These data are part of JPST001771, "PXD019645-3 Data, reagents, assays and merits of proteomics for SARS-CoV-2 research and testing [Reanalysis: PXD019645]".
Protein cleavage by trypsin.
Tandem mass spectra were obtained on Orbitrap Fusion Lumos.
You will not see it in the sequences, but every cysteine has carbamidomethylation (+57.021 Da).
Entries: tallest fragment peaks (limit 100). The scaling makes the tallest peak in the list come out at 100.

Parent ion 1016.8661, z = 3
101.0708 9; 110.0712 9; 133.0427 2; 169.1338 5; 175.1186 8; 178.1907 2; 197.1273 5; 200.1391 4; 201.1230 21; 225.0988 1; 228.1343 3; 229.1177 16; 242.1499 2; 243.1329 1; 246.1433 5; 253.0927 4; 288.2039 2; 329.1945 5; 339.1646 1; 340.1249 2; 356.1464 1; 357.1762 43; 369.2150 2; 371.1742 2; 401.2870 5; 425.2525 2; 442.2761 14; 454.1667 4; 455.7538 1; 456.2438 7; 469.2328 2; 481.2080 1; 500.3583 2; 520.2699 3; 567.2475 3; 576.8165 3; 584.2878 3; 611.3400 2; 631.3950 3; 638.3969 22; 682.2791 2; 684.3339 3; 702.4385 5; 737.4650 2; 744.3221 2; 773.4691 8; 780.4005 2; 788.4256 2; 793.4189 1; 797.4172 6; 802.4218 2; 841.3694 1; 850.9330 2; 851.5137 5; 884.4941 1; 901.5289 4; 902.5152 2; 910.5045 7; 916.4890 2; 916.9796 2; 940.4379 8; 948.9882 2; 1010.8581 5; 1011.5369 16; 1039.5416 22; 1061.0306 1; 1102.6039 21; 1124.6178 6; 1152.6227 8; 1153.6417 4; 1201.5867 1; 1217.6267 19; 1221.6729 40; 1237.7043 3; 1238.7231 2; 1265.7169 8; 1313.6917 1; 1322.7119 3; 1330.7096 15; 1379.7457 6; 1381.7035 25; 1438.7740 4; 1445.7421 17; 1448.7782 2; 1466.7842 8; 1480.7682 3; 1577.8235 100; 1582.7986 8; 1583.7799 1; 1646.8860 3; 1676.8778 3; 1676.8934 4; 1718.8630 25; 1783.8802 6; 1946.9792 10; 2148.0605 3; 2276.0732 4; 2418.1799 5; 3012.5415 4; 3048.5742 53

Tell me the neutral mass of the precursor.
Mass (neutral) 3047.576 Da, computed as (m/z − 1.00728) × 3.

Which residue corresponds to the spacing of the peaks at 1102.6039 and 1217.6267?
The peaks are 115.0228 apart, matching aspartate (D) with residue mass 115.0269.

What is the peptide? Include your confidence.
ATRPEELLELLGGSHDLDSNQAAMVLIR [99%]

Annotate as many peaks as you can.
mz,ion
101.07,Imm-Q
110.07,Imm-H
175.12,y1
228.13,LGG internal
288.20,y2
329.19,b3
340.12,SHD internal
356.15,PEE internal
401.29,y3
455.75,b8(2+)
469.23,PEEL internal
500.36,y4
520.27,b9(2+)
576.82,b10(2+)
631.40,y5
684.33,b6
702.44,y6
773.47,y7
780.40,b7-17
793.42,b15-18(2+)
797.42,b7
802.42,b15(2+)
850.93,b16-18(2+)
884.49,y8-17
901.53,y8
910.50,b8
916.49,b17(2+)
948.99,y18(2+)
1010.86,p-18(3+)
1039.54,b9
1061.03,y20-18(2+)
1102.60,y10
1152.62,b10
1217.63,y11
1265.72,b11
1313.69,y12-17
1322.71,b12
1330.71,y12
1379.75,b13
1438.77,y26(2+)
1445.74,y13
1448.78,b14-18
1466.78,b14
1480.77,y27-17(2+)
1582.80,y14
1718.86,b16
1783.88,y17
1946.98,b18
2148.06,b20
2276.07,b21
2418.18,b23
3048.57,p
Further peaks fit a co-eluting peptide: DIQVPVCPLCNVPVPVAR, charge 2, m/z 1017.04; its peaks: b2 229.12, b3 357.18, y4 442.28, b4 456.24, y6 638.40, y7 737.47, y8 851.51, y9 1011.54, y10 1124.62, y11 1221.67, y12 1381.70, y14 1577.82, y15 1676.89